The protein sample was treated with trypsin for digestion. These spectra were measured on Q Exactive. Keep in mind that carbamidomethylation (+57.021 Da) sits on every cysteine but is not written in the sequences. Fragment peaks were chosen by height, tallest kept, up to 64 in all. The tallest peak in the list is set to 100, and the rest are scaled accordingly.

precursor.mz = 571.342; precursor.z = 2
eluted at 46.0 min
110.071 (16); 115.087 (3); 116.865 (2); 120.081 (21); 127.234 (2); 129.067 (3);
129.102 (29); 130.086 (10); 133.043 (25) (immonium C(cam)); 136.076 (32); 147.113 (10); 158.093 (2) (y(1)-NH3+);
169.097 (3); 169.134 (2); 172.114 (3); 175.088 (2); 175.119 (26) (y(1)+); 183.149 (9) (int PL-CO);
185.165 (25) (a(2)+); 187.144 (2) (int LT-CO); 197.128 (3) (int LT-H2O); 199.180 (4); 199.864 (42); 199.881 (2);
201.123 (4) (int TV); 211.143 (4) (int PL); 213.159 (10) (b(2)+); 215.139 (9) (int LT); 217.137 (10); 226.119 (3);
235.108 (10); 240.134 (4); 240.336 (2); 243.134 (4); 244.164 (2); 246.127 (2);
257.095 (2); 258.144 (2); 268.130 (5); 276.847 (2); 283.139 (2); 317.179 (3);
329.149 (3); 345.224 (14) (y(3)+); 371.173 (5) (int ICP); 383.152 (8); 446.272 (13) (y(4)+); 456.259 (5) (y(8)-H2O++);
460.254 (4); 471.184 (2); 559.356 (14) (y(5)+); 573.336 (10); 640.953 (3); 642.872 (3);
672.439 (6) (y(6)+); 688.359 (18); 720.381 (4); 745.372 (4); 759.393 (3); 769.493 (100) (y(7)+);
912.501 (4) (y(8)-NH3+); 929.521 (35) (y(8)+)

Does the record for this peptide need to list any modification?
Modifications to report: none.

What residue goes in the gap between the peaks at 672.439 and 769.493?
The spacing comes out at 97.054. That corresponds to proline (P), residue mass 97.053.

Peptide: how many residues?
Its length is 10 residues.

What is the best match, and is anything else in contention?
VICPLLTVAR
ID confidence: 0.99

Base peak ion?
Assignment for m/z 769.493: y(7)+, i.e. the last 7 residues (PLLTVAR), charge 1+.

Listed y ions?
y1, y3, y4, y5, y6, y7 and y8.

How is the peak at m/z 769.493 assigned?
Peak m/z 769.493 -> y(7)+: the last 7 residues (PLLTVAR), charge 1+.

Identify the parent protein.
Neurotactin (LOC408447, A0A7M7M5I8), residues 614 to 623.